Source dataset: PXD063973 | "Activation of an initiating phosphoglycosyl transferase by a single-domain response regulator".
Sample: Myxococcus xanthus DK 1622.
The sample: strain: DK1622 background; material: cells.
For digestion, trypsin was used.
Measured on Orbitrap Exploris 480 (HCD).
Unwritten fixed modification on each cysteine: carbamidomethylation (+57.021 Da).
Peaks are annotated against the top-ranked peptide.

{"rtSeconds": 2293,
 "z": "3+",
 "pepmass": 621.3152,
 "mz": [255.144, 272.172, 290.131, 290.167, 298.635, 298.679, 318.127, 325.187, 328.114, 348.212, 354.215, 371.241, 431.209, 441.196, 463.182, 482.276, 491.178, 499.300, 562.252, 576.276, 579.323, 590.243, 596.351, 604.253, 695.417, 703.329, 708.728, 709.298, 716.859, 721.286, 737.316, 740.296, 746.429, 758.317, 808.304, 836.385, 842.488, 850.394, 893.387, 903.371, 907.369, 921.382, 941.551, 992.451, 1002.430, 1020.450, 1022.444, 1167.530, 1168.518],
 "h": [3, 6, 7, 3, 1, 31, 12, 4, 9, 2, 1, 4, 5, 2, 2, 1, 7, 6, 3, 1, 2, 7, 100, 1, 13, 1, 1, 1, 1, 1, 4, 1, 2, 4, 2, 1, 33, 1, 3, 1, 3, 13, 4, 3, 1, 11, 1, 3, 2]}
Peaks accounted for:
596.351,y5
842.488,y7
298.679,y5^2
695.417,y6
921.382,b7
318.127,b2
1020.450,b8
328.114,internal-PDD
290.131,a2
590.243,internal-PDDYV
491.178,internal-PDDY
272.172,y2
499.300,y4
431.209,b3
758.317,b6
325.187,internal-VPQ
737.316,internal-PDDYVF
371.241,y3
941.551,y8
1167.530,b9
255.144,y2-17
893.387,a7
992.451,a8
290.167,y5-17^2
348.212,y6^2
441.196,internal-LPDD
579.323,y5-17
903.371,b7-18
354.215,y3-17
482.276,y4-17
1002.430,b8-18
Sequences that fit:
  MWLPDDYVFVPQVPR (99%)
Mods: none
Molecular formula: C89H128N20O22S
Calculated monoisotopic mass: 1860.9233 Da
Intensity explained: 91%
Cleavages seen: 10 of 14
Taxon: Myxococcus xanthus
Neutral mass: 1860.924 Da
Residues whose order the peaks leave open: M1-W2, P4-D6, P14-R15